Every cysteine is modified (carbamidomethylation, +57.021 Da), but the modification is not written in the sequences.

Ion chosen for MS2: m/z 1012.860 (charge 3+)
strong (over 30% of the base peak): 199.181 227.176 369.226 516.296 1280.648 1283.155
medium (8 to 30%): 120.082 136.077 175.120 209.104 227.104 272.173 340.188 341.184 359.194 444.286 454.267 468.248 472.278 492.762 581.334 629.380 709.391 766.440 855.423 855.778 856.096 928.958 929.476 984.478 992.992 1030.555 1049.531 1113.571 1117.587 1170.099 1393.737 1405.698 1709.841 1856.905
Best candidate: LLTGSPELQLQFSNDIYSTYHLFPPR
Certainty: 90%
PTMs: none
Theoretical neutral mass: 3035.5393 Da
Bond coverage: 17 of 25
Observed mass: 3035.558 Da
Order not shown by the fragments: T3-S5, P6-E7, L8-Q9, S13-D15, T19-Y20
Fragment matches: {"immonium F": 120.082, "immonium Y": 136.077, "y1": 175.120, "a2": 199.181, "internal PE": 227.104, "b2": 227.176, "y2": 272.173, "internal PEL": 340.188, "internal LTGS": 359.194, "y3": 369.226, "a5": 444.286, "b5-18": 454.267, "internal PELQ": 468.248, "b5": 472.278, "y4": 516.296, "internal PELQL": 581.334, "y5": 629.380, "internal PELQLQ": 709.391, "y6": 766.440, "y14^2": 855.423, "y15^2": 928.958, "y16-17^2": 984.478, "y16^2": 992.992, "y8": 1030.555, "y17^2": 1049.531, "y9": 1117.587, "y19^2": 1170.099, "y10": 1280.648, "y21^2": 1283.155, "y11": 1393.737, "y24^2": 1405.698, "y14": 1709.841, "y15": 1856.905}

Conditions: The sample was taken from Homo sapiens. Fragment ions were generated by HCD.